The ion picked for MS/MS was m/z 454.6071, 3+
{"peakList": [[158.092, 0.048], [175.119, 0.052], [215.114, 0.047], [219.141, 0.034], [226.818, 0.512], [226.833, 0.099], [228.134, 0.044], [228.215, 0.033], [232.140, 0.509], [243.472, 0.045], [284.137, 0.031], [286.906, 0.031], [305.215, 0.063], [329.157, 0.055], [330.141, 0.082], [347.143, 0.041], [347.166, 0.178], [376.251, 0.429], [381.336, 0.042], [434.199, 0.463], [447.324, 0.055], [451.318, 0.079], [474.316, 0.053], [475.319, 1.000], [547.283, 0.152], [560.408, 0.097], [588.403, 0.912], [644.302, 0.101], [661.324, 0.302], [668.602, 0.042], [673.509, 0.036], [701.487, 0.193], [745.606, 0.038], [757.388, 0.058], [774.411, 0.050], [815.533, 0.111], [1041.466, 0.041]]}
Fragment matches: 475.319 b2, 588.403 b3, 232.140 y2, 434.199 y4, 376.251 b1, 661.324 y6, 701.487 b4, 347.166 y3, 547.283 y5, 815.533 b5, 644.302 y6-NH3, 560.408 a3, 330.141 y3-NH3, 305.215 intact tag, 757.388 y7-NH3, 329.157 y3-H2O, 447.324 a2, 175.119 y1, 774.411 y7, 158.092 y1-NH3, 215.114 y2-NH3, 228.134 int. LN
First choice: [TMTpro]-AVLLNLSN[Deamidated]GR
Match confidence: 0.99
Elemental formula: C53[13C]7H105N15[15N]2O18; Calculated mass: 1360.7999 Da; Precursor mass error: -0.3 ppm; Matched intensity: 81%; Bond coverage: 9 of 9; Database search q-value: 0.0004; Species: Bdellovibrio bacteriovorus; Neutral mass: 1360.799 Da

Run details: Proteolytic enzyme: trypsin. Note that the instrument was Orbitrap Fusion Lumos.